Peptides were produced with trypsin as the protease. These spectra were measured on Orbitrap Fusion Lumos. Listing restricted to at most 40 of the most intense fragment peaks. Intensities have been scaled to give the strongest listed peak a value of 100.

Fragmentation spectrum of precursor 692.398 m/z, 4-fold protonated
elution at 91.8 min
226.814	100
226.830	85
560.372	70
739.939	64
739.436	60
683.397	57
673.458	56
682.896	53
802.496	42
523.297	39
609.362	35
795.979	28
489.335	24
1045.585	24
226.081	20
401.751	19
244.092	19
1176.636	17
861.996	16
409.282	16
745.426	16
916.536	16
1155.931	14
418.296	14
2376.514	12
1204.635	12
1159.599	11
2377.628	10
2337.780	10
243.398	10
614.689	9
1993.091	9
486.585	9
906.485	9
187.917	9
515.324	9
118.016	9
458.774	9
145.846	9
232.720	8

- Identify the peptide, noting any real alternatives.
  (tmtpro)-LAALENEMIIFTSPDLK(tmtpro)PR (0.99)

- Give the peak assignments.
  int EN-H2O 226.081 | int EN 244.092 | y4++ 409.282 | b1 418.296 | b2 489.335 | y6++ 515.324 | b3 560.372 | y8++ 609.362 | b4 673.458 | y9++ 682.896 | y9++ iso1 683.397 | y10++ 739.436 | y10++ iso1 739.939 | y11++ 795.979 | b5 802.496 | b6 916.536 | b7 1045.585 | b8-NH3 1159.599 | b8 1176.636